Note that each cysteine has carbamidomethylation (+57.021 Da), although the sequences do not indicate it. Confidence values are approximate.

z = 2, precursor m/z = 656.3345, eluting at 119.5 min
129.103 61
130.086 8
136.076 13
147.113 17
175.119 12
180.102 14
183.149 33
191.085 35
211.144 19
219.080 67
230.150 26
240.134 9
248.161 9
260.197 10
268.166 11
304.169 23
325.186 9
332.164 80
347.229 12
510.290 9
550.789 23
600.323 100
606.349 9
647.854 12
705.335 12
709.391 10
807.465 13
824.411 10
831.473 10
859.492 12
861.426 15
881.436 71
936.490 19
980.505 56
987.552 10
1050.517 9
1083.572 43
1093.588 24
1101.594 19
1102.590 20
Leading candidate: M(+15.99)ALVGDAAGYVTK
Probability correct: 0.99
Modifications: oxidation on M1
Molecular formula: C57H94N14O19S
Calculated mass: 1310.6540 Da
Precursor error: +0.3 ppm
Intensity explained: 56%
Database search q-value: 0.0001
Precursor neutral mass: 1310.654 Da
Assigned peaks:
147.113 y1
248.161 y2
347.229 y3
510.290 y4
709.391 y7
824.411 y8
881.436 y9
980.505 y10
1093.588 y11
219.080 b2
332.164 b3
129.103 y1-H2O
130.086 y1-NH3
230.150 y2-H2O
268.166 b3-CH4SO
191.085 a2
304.169 a3
136.076 Y immonium

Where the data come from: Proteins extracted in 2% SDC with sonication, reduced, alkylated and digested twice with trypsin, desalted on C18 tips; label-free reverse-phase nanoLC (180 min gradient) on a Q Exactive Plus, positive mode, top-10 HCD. Recorded for this sample: organism: Synechococcus; treatment: cyanophage infection. Enzyme: trypsin. Fragmentation type: HCD.